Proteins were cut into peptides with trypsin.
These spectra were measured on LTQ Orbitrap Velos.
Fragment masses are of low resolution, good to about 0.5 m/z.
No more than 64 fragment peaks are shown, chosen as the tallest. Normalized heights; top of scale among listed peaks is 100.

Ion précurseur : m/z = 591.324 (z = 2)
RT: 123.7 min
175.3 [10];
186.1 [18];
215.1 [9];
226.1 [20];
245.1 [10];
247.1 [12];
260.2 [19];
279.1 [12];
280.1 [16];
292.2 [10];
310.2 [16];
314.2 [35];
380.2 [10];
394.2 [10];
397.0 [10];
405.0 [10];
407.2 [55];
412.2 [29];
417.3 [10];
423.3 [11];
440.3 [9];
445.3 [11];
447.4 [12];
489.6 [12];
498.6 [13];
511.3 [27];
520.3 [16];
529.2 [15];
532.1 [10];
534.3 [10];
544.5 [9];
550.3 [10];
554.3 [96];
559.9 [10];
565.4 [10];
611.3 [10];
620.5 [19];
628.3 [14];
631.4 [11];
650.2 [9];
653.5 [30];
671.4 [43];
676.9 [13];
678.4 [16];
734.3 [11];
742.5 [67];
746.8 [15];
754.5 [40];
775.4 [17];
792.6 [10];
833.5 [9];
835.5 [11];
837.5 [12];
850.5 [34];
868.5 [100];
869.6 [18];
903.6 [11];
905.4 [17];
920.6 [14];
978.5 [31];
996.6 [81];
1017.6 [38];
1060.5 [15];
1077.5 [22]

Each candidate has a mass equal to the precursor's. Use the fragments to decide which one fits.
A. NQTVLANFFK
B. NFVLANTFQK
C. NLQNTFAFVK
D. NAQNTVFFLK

D (NAQNTVFFLK). b and y ions that find a matching peak: 1 for A, 2 for B, 2 for C and 14 for D.

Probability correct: 0.99
Peak assignments: {"186.1": "b2", "260.2": "y2", "314.2": "b3", "407.2": "y3", "511.3": "b5-H2O", "529.2": "b5", "534.3": "y9(2+)", "554.3": "y4", "611.3": "b6-NH3", "628.3": "b6", "653.5": "y5", "754.5": "y6", "775.4": "b7", "868.5": "y7", "869.6": "y7 iso1", "905.4": "b8-NH3", "996.6": "y8", "1017.6": "b9-H2O"}